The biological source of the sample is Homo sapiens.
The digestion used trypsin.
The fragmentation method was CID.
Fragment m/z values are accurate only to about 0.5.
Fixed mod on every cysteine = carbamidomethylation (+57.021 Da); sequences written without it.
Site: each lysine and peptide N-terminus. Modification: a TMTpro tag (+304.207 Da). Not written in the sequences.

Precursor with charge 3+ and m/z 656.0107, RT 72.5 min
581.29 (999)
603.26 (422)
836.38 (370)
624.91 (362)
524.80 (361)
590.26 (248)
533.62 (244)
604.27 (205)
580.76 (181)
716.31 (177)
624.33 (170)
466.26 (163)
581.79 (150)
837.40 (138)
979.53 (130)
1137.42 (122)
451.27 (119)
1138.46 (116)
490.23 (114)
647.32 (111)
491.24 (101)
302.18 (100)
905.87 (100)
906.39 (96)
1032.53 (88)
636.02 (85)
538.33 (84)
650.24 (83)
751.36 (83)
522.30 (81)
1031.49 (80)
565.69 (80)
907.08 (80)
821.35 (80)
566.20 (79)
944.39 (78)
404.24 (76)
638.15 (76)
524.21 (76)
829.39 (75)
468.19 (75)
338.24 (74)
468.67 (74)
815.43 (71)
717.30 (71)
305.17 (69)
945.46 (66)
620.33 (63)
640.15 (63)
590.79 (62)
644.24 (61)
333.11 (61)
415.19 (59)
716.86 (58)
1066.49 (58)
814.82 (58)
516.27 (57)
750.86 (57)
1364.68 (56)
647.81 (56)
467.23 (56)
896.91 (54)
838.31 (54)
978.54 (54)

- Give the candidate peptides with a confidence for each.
    VESTDVSDLLHQYR (almost certain, 99%)

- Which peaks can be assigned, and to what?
  m/z 603.26: y4
m/z 836.38: b5
m/z 604.27: y4 isotope
m/z 716.31: y5
m/z 466.26: y3
m/z 837.40: b5 isotope
m/z 1137.42: b8
m/z 302.18: y4++
m/z 650.24: precursor-H2O+++
m/z 751.36: b11++
m/z 1031.49: y8
m/z 565.69: y9++
m/z 944.39: y7
m/z 404.24: b1
m/z 829.39: y6
m/z 338.24: y2
m/z 620.33: b3
m/z 415.19: y6++
m/z 814.82: b12++
m/z 467.23: y3 isotope
m/z 896.91: b13++

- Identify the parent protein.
  Proteasome subunit beta type-8 (PSMB8, P28062), residues 259 to 272.

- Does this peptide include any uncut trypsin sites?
  No.

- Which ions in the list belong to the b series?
  b1, b3, b5, b8, b11, b12 and b13.